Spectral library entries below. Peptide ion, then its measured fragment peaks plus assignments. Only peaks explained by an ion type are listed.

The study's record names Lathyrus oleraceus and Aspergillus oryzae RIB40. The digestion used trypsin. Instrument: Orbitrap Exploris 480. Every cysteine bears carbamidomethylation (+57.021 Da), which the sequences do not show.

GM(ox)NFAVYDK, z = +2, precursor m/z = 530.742
120.081 346 imm. F
129.102 867 y1-18
130.086 679 y1-17
136.077 398 imm. Y
141.066 244 b2-64
147.113 999 y1
205.064 291 b2
262.143 251 y2
425.204 440 y3
595.311 191 y5
ID confidence: very high

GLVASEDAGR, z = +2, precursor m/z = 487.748
143.118 517 a2
159.077 29 AS internal
171.113 430 b2
175.120 73 y1
270.181 205 b3
303.177 158 y3
393.695 29 y8-18(2+)
418.206 72 y4
547.250 130 y5
634.280 656 y6
687.306 46 y7-18
705.318 999 y7
804.385 274 y8
ID confidence: very high